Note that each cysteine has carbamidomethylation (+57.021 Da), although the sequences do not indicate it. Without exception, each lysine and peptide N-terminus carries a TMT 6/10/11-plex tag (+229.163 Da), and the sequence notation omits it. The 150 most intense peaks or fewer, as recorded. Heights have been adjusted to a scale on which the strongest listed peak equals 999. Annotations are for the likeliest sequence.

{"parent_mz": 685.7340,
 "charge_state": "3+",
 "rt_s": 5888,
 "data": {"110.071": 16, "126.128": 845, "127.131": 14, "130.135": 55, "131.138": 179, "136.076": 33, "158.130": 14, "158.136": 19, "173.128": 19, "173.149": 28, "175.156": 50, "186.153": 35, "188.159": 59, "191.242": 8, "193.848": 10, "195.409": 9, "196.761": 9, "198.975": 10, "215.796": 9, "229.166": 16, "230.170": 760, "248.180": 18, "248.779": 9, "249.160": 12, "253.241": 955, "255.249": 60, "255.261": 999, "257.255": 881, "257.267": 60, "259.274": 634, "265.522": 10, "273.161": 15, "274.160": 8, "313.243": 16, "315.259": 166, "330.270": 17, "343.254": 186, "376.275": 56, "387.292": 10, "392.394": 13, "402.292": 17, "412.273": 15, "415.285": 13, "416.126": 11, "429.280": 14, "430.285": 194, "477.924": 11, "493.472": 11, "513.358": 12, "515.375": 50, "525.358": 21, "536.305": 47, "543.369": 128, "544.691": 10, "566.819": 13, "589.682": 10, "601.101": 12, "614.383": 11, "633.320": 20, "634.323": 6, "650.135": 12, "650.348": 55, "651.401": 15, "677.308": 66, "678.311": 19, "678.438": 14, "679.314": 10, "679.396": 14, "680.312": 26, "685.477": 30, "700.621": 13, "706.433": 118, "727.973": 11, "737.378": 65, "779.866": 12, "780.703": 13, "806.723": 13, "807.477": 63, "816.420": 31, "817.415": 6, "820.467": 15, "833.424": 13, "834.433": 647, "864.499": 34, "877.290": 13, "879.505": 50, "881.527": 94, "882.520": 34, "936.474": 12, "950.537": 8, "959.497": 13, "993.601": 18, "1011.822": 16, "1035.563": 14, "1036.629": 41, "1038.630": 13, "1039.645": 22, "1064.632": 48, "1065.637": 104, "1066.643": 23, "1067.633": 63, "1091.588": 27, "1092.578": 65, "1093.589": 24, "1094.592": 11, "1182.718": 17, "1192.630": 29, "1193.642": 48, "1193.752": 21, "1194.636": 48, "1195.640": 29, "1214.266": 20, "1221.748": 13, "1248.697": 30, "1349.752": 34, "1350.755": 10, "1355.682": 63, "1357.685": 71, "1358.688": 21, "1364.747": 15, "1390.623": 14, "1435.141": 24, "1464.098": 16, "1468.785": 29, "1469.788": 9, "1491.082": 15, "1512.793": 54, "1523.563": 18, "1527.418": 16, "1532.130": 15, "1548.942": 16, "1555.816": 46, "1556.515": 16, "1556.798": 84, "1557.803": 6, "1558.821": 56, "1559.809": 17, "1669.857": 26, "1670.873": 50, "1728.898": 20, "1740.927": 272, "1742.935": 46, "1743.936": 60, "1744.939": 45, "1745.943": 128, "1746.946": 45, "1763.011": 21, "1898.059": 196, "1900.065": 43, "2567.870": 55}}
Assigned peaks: reporter 126.128 | reporter 127.131 | reporter 130.135 | reporter 131.138 | imm Y 136.076 | cleaved tag 230.170 | a1 315.259 | b1 343.254 | y1 376.275 | a2 402.292 | b2-H2O 412.273 | b2 430.285 | a3 515.375 | b3-H2O 525.358 | y2 536.305 | b3 543.369 | y3-NH3 633.320 | y3-NH3 isotope 634.323 | y3 650.348 | b8-NH3++ 651.401 | a4 678.438 | int. YTGK 679.396 | b4 706.433 | y4 737.378 | b5 807.477 | y5-H2O 816.420 | y5 834.433 | b6 864.499 | b7 1221.748 | y7 1248.697 | y8 1349.752 | y8 isotope 1350.755
ID: ISIYTGKPSNCK
Reliability: very strong
Could also be: none in contention
Modified residues: only the fixed ones | Theoretical neutral mass: 2054.1803 Da | Precursor error: -0.1 ppm | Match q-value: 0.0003 | Protein match: Uncharacterized protein (MGAL_10B087351, A0A8B6F008) | Residues: 232-243 | Order taken from the database: none

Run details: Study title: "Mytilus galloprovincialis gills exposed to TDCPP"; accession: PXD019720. The sample was obtained from Mytilus galloprovincialis. The sample: run type: fraction series; material: gills; mixed conditions: control, solvent control (acetone) and TDCPP 10 µg/L at 7 and 28 days; extract: high pH reversed-phase peptide fraction; fraction: fraction 8. Protease used: trypsin. Instrument of acquisition: LTQ Orbitrap Elite.